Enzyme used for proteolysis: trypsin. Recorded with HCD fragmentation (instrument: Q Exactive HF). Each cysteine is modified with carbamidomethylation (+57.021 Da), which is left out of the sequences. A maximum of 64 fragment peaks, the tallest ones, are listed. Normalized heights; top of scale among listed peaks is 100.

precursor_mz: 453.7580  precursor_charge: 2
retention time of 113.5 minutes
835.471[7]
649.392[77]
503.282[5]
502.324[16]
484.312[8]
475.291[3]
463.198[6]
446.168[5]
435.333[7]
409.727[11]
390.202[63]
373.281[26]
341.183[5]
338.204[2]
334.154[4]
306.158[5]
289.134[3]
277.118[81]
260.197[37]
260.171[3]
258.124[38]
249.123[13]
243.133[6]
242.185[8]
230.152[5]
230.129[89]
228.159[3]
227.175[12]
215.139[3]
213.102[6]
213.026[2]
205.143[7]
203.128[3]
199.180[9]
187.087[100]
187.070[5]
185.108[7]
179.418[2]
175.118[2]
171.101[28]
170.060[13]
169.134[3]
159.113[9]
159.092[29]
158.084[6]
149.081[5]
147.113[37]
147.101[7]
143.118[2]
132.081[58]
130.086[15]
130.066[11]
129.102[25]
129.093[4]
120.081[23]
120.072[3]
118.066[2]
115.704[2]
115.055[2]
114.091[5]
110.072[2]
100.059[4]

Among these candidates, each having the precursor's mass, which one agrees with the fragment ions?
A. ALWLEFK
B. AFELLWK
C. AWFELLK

Selected: C, AWFELLK.

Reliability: near certain, 99%
Matched peaks: 147.113 y1; 260.197 y2; 373.281 y3; 502.324 y4; 649.392 y5; 835.471 y6; 258.124 b2; 129.102 y1-H2O; 130.086 y1-NH3; 242.185 y2-H2O; 484.312 y4-H2O; 409.727 y6-NH3²⁺; 230.129 a2; 199.180 int LL-CO; 215.139 int EL-CO; 227.175 int LL; 243.133 int EL; 249.123 int FE-CO; 277.118 int FE; 306.158 int WF-CO; 334.154 int WF; 390.202 int FEL; 463.198 int WFE; 120.081 imm F; 159.092 imm W